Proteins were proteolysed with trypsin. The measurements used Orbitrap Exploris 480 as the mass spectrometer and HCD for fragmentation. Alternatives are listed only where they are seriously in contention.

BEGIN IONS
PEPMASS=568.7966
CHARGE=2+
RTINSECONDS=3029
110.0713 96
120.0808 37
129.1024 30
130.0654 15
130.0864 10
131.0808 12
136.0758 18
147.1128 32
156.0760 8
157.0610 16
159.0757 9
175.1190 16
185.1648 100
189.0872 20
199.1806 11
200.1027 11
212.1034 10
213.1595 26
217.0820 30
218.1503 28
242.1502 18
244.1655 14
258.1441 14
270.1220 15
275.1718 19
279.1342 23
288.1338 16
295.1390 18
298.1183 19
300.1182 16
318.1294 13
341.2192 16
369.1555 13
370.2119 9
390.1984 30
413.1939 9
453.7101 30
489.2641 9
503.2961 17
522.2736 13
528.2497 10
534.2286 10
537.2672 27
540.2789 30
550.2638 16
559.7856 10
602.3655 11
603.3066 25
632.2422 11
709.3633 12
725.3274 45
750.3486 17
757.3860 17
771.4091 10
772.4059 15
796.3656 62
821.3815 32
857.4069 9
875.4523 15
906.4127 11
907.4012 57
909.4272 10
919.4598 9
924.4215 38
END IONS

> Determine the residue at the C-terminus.
Lysine (K)

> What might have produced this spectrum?
VIQAGMFDQK
Posterior probability: 99%

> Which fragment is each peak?
ion	m/z
y1	147.1128
y2	275.1718
y3	390.1984
y4	537.2672
y6	725.3274
y7	796.3656
y8	924.4215
b2	213.1595
b3	341.2192
y1-18	129.1024
y1-17	130.0864
y2-17	258.1441
y8-18	906.4127
y8-17	907.4012
y8-18^2	453.7101
a2	185.1648
parent-18^2	559.7856
int. QA	200.1027
int. IQ	242.1502
imm(F)	120.0808

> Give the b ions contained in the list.
b2 and b3.

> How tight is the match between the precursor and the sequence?
The expected m/z is 568.7921, making the error +8.0 ppm.

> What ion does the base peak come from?
The peak at m/z 185.1648 comes from a2, that is, the first 2 residues (VI), charge 1+, minus CO.

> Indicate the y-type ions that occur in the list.
y1, y2, y3, y4, y6, y7 and y8.